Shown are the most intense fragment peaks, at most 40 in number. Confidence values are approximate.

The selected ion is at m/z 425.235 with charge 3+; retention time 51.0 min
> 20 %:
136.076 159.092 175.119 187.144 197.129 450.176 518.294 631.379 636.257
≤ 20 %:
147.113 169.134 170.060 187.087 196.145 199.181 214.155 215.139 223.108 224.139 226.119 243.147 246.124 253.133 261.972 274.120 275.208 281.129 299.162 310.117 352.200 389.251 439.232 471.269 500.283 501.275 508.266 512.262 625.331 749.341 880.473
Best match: QIQSWIENKK
Chance of being right: 99%
Next best: none
Theoretical neutral mass: 1272.6826 Da; Share of listed intensity explained: 29%; Cleavages seen: 5 of 9; Observed mass: 1272.683 Da; Order not shown by the fragments: Q1-W5
Explained peaks:
y1: 147.113
imm(W): 159.092
a2: 214.155
b2-H2O: 224.139
y2: 275.208
b3-H2O: 352.200
y3: 389.251
b4-H2O: 439.232
y4-H2O: 500.283
y8-NH3++: 508.266
y4: 518.294
y5: 631.379

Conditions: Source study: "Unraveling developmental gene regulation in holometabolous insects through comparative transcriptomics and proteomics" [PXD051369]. The sample analysed here came from Bombyx mori. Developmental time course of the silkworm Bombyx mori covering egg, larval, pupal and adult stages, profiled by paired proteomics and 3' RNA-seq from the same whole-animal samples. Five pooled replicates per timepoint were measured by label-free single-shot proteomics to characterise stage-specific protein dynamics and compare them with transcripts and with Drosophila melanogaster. Recorded for this sample: material: whole animal; time: egg, freshly laid (white); stage: egg. Cleavage enzyme: trypsin. Fragmentation was carried out by HCD, with Orbitrap Exploris 480 as the instrument.